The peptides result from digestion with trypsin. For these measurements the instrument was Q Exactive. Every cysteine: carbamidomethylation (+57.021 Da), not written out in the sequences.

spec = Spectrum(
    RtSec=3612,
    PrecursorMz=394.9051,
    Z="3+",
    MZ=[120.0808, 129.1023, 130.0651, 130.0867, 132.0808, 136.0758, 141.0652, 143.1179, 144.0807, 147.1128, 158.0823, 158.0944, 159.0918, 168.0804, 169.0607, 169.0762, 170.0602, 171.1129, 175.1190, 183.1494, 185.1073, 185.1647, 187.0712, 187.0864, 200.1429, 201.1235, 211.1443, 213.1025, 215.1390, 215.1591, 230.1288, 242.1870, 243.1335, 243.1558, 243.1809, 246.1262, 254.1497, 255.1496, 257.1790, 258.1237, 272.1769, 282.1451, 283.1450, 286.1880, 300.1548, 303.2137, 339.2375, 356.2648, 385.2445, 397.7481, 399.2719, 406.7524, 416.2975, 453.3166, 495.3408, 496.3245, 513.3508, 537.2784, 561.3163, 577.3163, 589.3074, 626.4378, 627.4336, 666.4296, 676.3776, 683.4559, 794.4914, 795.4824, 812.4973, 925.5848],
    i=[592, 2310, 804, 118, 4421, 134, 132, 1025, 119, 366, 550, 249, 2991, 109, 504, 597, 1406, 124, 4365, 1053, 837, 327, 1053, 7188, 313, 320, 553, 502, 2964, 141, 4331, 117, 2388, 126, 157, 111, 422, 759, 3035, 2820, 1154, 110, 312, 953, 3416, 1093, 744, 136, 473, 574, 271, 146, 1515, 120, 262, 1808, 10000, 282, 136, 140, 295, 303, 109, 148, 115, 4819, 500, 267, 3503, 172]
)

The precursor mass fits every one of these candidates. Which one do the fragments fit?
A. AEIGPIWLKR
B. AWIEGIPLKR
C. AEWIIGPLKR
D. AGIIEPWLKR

B, which is AWIEGIPLKR. b and y ions matched to peaks: 3 for A, 11 for B, 6 for C and 3 for D.

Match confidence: 99%
Peaks accounted for: 513.35: y4, 683.46: y6, 175.12: y1, 230.13: a2, 812.50: y7, 300.15: internal-IEG, 257.18: y4(2+), 159.09: imm. W, 215.14: internal-IE-CO, 258.12: b2, 243.13: internal-IE, 496.32: y4-NH3, 416.30: y3, 303.21: y2, 187.07: internal-EG, 183.15: internal-IP-CO, 143.12: internal-GI-CO, 286.19: y2-NH3, 339.24: internal-PLK, 397.75: y7-H2O(2+), 211.14: internal-IP, 169.06: internal-EG-H2O, 794.49: y7-H2O, 626.44: y5, 399.27: y3-NH3, 495.34: y4-H2O, 158.09: y1-NH3, 925.58: y8, 666.43: y6-NH3, 406.75: y7(2+), 171.11: internal-GI, 242.19: internal-LK, 282.15: internal-IEG-H2O